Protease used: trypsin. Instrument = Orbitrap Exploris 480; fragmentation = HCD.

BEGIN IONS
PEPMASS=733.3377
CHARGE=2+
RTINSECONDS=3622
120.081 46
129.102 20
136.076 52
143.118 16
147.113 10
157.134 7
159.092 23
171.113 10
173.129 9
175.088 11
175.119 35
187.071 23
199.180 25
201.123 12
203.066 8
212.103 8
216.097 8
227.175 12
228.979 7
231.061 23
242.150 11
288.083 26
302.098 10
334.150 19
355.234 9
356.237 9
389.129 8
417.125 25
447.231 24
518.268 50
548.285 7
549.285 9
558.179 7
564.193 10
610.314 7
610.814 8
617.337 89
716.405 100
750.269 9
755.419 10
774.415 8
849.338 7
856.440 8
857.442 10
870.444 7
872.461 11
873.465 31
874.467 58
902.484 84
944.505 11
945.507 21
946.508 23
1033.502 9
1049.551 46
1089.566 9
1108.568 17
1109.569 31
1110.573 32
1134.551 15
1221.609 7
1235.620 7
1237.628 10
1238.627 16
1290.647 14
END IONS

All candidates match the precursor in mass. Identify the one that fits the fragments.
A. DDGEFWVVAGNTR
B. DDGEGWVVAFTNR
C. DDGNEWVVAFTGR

Candidate A. For the b and y ions, the match counts are 14 for A, 6 for B and 4 for C.

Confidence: confident, 99%
Fragment annotation:
120.081 imm(F)
143.118 int. VA-CO
159.092 imm(W)
171.113 int. VA
175.119 y1
187.071 int. GE
203.066 a2
216.097 int. NT
231.061 b2
288.083 b3
302.098 int. DGE
389.129 a4
417.125 b4
447.231 y4
518.268 y5
564.193 b5
617.337 y6
716.405 y7
750.269 b6
849.338 b7
902.484 y8
1049.551 y9
1235.620 y11